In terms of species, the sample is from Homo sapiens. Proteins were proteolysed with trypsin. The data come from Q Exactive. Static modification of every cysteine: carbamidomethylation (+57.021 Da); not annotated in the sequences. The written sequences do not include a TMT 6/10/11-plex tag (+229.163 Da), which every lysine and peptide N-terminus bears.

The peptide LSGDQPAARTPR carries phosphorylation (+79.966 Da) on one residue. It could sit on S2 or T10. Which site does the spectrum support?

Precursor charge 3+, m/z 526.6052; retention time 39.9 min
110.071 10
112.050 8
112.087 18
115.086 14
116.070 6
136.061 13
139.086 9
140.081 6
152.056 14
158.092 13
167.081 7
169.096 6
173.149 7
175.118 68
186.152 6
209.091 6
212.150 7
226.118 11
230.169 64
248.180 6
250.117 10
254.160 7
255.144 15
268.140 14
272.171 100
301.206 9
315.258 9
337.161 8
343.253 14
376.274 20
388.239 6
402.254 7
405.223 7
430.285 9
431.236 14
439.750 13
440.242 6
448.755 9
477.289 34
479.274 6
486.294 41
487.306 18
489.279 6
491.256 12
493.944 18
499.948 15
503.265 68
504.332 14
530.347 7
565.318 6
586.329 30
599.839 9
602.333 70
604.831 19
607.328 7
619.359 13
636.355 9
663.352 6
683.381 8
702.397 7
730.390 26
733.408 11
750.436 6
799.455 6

The modification must be on T10, not on S2, to fit b(3) at 487.306, b(4) at 602.333 and b(5) at 730.390. Site: T10. Peptide: LSGDQPAART[Phospho]PR.

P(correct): 99%
Annotation:
272.171	y(2)
602.333	b(4)
175.118	y(1)
230.169	whole tag
730.390	b(5)
604.831	b(10)-98^2
487.306	b(3)
112.087	immonium R-17
493.944	precursor-98^3
255.144	y(2)-17
343.253	b(1)
439.750	y(8)-98^2
158.092	y(1)-17
430.285	b(2)
315.258	a(1)
254.160	y(2)-18
702.397	a(5)
750.436	y(7)-98